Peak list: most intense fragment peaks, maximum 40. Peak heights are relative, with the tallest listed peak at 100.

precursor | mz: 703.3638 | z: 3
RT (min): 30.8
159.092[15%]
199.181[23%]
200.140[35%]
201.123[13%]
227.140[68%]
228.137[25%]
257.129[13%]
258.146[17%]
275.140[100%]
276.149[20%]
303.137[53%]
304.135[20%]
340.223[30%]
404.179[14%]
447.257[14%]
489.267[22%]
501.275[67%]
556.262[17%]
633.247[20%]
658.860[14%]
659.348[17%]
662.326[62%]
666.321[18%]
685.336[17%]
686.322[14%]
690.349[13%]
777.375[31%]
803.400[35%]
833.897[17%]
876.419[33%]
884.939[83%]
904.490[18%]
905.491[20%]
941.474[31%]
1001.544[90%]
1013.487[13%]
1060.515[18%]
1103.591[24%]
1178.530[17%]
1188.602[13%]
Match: [+42.0106]-ALIYSSDKKDDDIINVEK (strong)
Monoisotopic mass: 2107.0685 Da
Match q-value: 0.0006
Precursor neutral mass: 2107.070 Da
Order taken from the database: A1-L2, S5-D7, D10-I14, N15-K18
Peak annotations: 884.939: y15++, 227.140: b2, 803.400: y14++, 876.419: y15-NH3++, 941.474: y16++, 340.223: b3, 489.267: y4, 1060.515: y9, 659.348: b6-H2O, 258.146: y2-H2O, 658.860: y11++, 1188.602: y10

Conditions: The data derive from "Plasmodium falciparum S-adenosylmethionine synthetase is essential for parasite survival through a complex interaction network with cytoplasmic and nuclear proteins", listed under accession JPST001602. Sample conditions: organism: Plasmodium falciparum; strain: NF54; extract: streptavidin pull-down of biotinylated proteins; method: nanoLC-MS/MS Orbitrap Exploris 480 DDA positive mode. Peptides were produced with trypsin as the protease. Ions fragmented via HCD.